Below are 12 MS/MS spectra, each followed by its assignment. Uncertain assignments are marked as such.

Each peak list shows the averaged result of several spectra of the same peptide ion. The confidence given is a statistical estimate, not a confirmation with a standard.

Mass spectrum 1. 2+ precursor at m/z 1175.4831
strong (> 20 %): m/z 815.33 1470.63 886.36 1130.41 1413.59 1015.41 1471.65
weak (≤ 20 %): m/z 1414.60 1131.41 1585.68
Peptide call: EADAGSSFDGPGEDEAPEEEGVR, 90%
Annotated peaks: y7 = 815.33, y14 = 1470.63, y8 = 886.36, y10 = 1130.41, y13 = 1413.59, y9 = 1015.41, y14 13C = 1471.65, y13 13C = 1414.60, y10 13C = 1131.41, y15 = 1585.68

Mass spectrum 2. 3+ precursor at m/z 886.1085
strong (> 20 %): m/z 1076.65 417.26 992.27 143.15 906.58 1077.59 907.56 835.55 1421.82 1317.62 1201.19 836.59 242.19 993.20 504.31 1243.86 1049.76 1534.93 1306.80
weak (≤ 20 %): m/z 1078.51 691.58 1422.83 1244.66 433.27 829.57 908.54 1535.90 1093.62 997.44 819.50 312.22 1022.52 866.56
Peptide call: AVSPGFDPDVHLDMVGIANQTTMLK, 90%
Annotated peaks: y10 = 1076.65, y18++ = 992.27, a2 = 143.15, y8 = 906.58, y10 13C = 1077.59, y8 13C = 907.56, y7 = 835.55, y13 = 1421.82, y2-H2O = 242.19, y23++ = 1243.86, y19++ = 1049.76, y14 = 1534.93, y12 = 1306.80, y13 13C = 1422.83, y23+++ = 829.57, y14 13C = 1535.90, b16++ = 819.50

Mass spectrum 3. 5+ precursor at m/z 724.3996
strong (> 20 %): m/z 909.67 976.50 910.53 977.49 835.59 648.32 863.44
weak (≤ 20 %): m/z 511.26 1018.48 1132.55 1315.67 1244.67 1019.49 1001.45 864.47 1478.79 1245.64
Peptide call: DKNHGVVLIPEGLVESIPELYALLQEIHGLHGK, 90%
Annotated peaks: y16++ = 909.67, b9 = 976.50, b9 13C = 977.49, b16-H2O++ = 835.59, y6 = 648.32, b8 = 863.44, y5 = 511.26, y9 = 1018.48, y12 = 1315.67, y11 = 1244.67, y9 13C = 1019.49, y9-NH3 = 1001.45, b8 13C = 864.47, y13 = 1478.79, y11 13C = 1245.64

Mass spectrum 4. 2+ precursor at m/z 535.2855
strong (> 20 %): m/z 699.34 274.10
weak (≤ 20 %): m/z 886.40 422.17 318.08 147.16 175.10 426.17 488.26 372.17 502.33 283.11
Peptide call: ALADPNVDVR, 90%
Annotated peaks: y6 = 699.34, y2 = 274.10, y1 = 175.10, y4 = 488.26, y3-NH3 = 372.17

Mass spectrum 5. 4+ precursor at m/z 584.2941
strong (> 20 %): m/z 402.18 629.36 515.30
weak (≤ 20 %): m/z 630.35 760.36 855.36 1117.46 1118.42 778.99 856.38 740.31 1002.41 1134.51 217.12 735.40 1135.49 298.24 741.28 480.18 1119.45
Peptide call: DFLHINDFDKDTIMNILNR, 90%
Annotated peaks: y3 = 402.18, y5 = 629.36, y4 = 515.30, y5 13C = 630.35, y6 = 760.36, b7 = 855.36, b9 = 1117.46, b9 13C = 1118.42, b13-H2O++ = 778.99, b8 = 1002.41

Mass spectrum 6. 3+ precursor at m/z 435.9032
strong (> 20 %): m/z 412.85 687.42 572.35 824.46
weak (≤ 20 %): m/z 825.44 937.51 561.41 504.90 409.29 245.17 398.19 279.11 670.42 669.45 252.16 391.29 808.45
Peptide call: ALLAIHDYFSR, 99%
Annotated peaks: y6++ = 412.85, y5 = 687.42, y4 = 572.35, y6 = 824.46, y6 13C = 825.44, y7 = 937.51, y9++ = 561.41, y8++ = 504.90, y3 = 409.29, y2-NH3 = 245.17, y5-NH3 = 670.42, y5-H2O = 669.45

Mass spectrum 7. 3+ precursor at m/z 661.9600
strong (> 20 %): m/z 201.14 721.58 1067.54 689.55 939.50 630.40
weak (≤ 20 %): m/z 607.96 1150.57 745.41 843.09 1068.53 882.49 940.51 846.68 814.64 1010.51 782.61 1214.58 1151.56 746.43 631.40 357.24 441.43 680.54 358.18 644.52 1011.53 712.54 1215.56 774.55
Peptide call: DLAGWGGLM(+15.99)GAGHDYYER, 99%
Annotated peaks: a2 = 201.14, y13++ = 721.58, y9 = 1067.54, y7 = 939.50, y4 = 630.40, y10++ = 607.96, y5 = 745.41, y15++ = 843.09, y9 13C = 1068.53, y6 = 882.49, y7 13C = 940.51, y14++ = 814.64, y8 = 1010.51, y10 = 1214.58, y5 13C = 746.43, y4 13C = 631.40, b4 = 357.24, y8 13C = 1011.53, y13-H2O++ = 712.54, y10 13C = 1215.56

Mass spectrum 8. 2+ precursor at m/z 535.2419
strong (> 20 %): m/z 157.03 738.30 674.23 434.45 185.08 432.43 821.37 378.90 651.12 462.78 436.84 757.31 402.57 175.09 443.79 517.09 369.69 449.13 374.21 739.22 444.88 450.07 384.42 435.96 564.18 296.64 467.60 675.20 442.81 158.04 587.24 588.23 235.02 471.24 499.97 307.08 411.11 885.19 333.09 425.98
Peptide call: ALM(+15.99)SSNM(+15.99)QR, 99%
Annotated peaks: a2 = 157.03, y6 = 738.30, b2 = 185.08, y5 = 651.12, y1 = 175.09, y6++ = 369.69, y6 13C = 739.22, y4 = 564.18, y8++ = 499.97, y7 = 885.19

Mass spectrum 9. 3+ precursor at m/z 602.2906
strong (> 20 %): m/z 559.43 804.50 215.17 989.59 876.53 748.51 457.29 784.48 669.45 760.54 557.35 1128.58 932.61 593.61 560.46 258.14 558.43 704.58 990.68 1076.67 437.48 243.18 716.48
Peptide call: EHAHLVDADGTINEAGR, 60%
Annotated peaks: y16+++ or y11++ = 559.43, y7 = 760.54, y9 = 932.61, b8++ = 437.48

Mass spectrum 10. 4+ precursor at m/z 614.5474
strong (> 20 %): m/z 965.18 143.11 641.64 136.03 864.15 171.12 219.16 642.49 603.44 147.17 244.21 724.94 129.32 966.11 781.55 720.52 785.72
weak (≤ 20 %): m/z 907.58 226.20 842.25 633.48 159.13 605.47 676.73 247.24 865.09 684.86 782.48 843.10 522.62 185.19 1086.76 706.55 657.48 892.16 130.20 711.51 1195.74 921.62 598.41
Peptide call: AVLGSVSDYC(+57.02)AHHAHC(+57.02)TVMIVK, 90%
Annotated peaks: y16++ = 965.18, a2 = 143.11, Imm-Y = 136.03, y14++ = 864.15, b2 = 171.12, y1 = 147.17, y19+++ = 724.94, y17+++ = 676.73, y19++ = 1086.76, b8-H2O = 711.51, y10 = 1195.74, y15++ = 921.62, y10++ = 598.41

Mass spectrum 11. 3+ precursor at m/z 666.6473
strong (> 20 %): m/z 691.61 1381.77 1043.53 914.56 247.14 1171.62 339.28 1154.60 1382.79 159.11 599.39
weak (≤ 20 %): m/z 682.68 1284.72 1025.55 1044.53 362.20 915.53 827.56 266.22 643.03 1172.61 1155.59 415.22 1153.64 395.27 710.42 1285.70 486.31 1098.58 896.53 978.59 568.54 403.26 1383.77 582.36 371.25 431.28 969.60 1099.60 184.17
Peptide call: ADMDALPLQESVEWEHK, 90%
Annotated peaks: y11++ = 691.61, y11 = 1381.77, y8 = 1043.53, y7 = 914.56, y9 or b11 = 1171.62, y9-NH3 or b11-NH3 = 1154.60, y11 13C = 1382.79, Imm-W = 159.11, y4 = 599.39, y11-H2O++ = 682.68, y10 = 1284.72, y8-H2O = 1025.55, y8 13C = 1044.53, y7 13C = 915.53, y6 or b8 = 827.56, y2-H2O = 266.22, y10++ = 643.03, b4-H2O = 415.22, b11-H2O or y9-H2O = 1153.64, y3-H2O = 395.27, y5-H2O = 710.42, y10 13C = 1285.70, b5-H2O = 486.31, y7-H2O = 896.53, y4-NH3 = 582.36

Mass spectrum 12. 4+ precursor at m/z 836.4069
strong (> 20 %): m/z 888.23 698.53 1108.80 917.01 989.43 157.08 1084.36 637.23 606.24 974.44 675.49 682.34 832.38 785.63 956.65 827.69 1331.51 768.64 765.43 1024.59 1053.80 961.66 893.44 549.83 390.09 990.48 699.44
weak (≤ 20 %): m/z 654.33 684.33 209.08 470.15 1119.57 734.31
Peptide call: ALMAAHSPPLHGLVVPSEDAHQSEYVSEQDK, 90%
Annotated peaks: b14++ = 698.53, y20++ = 1108.80, y25+++ = 917.01, b10 = 989.43, a2 = 157.08, y9 = 1084.36, y5 = 606.24, y17++ = 974.44, y11++ = 675.49, b7 = 682.34, y21+++ = 785.63, y11-H2O or y24++ = 1331.51, y13++ = 768.64, y29+++ = 1053.80, y3 = 390.09, b10 13C = 990.48, a7 = 654.33

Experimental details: The analysed material came from Zea mays. Ion dissociation was performed by HCD. Fragment m/z values are accurate only to about 0.5.